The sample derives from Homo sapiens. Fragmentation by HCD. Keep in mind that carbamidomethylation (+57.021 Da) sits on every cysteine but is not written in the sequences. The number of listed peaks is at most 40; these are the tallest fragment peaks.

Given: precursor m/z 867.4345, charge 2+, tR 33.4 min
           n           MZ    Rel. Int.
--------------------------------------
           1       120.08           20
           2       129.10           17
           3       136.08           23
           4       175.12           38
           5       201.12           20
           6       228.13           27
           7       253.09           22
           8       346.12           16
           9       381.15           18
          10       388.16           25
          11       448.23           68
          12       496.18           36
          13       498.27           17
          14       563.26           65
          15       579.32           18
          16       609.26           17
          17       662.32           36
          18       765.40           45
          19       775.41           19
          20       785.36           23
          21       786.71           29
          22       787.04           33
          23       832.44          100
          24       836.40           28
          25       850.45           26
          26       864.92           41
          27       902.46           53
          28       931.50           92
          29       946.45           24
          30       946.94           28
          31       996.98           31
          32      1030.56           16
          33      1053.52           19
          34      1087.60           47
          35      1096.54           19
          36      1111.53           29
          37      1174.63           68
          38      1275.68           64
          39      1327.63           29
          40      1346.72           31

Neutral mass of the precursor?
The m/z less the proton mass (1.00728), all multiplied by 2, is 1732.854 Da.

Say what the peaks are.
175.12 y1, 228.13 b2, 346.12 internal NCA, 388.16 b3, 448.23 y3, 563.26 y4, 662.32 y5, 775.41 y6, 785.36 b8-H2O, 832.44 y7, 931.50 y8, 1030.56 y9, 1087.60 y10, 1174.63 y11, 1275.68 y12, 1346.72 y13

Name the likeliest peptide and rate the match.
INCATSGVVGLVN[Deamidated]CLR
Chance of being right: 99%
Probable co-eluting peptide: DQHDLTYGPFTTEGHHWYQLR, charge 3, m/z 867.73; its peaks: 381.15 b3, 496.18 b4, 579.32 y4, 609.26 b5, 765.40 y5, 902.46 y6, 1096.54 y8